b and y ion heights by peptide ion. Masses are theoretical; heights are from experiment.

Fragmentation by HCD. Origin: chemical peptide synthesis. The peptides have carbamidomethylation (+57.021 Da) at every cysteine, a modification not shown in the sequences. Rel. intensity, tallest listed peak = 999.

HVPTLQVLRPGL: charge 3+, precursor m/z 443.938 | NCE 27
132.102 440 y1
189.123 50 y2
237.135 609 b2
286.176 240 y3
327.719 70 y6++
435.235 549 b4
442.277 240 y4
444.769 60 b8++
548.319 400 b5
555.361 949 y5
654.430 999 y6
676.378 360 b6
782.488 290 y7

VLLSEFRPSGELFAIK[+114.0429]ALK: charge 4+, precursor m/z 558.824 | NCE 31
147.113 240 y1
213.160 829 b2
260.197 150 y2
287.190 20 y4++
326.244 80 b3
331.234 250 y3
343.732 150 y5++
379.250 110 y6++
413.276 20 b4
452.784 210 y7++
509.326 70 y8++
542.318 20 b5
573.372 729 y4
607.340 20 y15+++
608.322 160 b11++
636.351 100 y16+++
664.864 100 b12++
674.046 180 y17+++
686.456 639 y5
689.387 100 b6
694.401 50 y12++
711.740 10 y18+++
738.398 120 b13++
757.493 899 y6
772.451 50 y13++
773.917 20 b14++
845.488 60 b7
845.986 210 y14++
904.561 430 y7
910.507 340 y15++
951.528 20 b16++
954.023 999 y16++
1010.565 60 y17++
1017.646 40 y8
1215.637 120 b11
1328.721 70 b12

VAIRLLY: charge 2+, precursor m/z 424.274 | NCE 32
171.113 140 b2
182.081 190 y1
295.165 20 y2
440.298 180 b4
553.382 150 b5
564.350 130 y4
666.466 120 b6
677.434 679 y5
748.472 999 y6

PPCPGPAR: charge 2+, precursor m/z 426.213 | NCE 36
175.119 160 y1
195.113 50 b2
249.145 80 y5++
329.160 90 y6++
343.209 60 y3
355.143 50 b3
377.687 100 y7++
400.230 120 y4
497.283 999 y5
509.218 20 b5
657.314 220 y6
754.366 380 y7